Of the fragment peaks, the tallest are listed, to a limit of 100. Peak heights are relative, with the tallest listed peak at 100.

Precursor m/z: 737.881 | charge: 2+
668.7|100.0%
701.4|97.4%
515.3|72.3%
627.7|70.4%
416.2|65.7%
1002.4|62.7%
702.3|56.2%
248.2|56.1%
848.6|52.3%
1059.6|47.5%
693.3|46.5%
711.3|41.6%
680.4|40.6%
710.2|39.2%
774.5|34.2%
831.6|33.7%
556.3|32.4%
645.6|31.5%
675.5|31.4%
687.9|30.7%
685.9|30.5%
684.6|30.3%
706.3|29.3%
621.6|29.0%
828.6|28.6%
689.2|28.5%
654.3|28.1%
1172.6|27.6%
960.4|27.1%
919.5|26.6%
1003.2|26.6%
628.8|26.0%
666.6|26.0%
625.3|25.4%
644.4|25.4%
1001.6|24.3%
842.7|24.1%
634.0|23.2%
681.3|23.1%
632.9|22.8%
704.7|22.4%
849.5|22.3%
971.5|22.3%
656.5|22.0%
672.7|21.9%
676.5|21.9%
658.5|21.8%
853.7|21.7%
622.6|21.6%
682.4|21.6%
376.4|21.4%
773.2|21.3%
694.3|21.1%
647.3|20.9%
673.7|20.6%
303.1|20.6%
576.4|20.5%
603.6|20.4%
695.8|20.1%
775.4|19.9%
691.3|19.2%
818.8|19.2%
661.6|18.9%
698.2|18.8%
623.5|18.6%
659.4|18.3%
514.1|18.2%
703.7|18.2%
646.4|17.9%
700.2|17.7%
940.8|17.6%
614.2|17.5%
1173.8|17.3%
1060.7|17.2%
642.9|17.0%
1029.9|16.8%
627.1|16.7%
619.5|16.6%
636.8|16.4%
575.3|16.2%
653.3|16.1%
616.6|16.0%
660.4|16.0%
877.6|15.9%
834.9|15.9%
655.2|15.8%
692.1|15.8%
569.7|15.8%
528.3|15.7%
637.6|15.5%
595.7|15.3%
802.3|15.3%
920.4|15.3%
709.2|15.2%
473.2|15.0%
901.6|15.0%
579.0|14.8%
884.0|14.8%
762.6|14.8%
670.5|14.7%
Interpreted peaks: y2 at 303.1, y3 at 416.2, y4 at 515.3, y5 at 644.4, y6 at 701.4, y7 at 848.6, y8 at 919.5, b5 at 556.3, b7 at 774.5, b8 at 831.6, b9 at 960.4, b10 at 1059.6, b11 at 1172.6, a5 at 528.3, y6 13C at 702.3, b7 13C at 775.4, y7 13C at 849.5, y8 13C at 920.4, b10 13C at 1060.7
Peptide matches:
1. [+42.0106]-AALEEAFGEVIQR - 99%
Modifications: acetylation on the N-terminus
Molecular formula: C65H103N17O22
Monoisotopic mass: 1473.7464 Da
Species: Pelagomonas calceolata
Measured neutral mass: 1473.747 Da
Residues whose order the peaks leave open: A1-E5, Q12-R13

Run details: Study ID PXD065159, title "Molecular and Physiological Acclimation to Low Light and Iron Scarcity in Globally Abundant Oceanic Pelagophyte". The specimen is from Pelagomonas calceolata. Protease used: trypsin. Acquired on LTQ Orbitrap Velos with CID. Fragment tolerance: 0.5 m/z.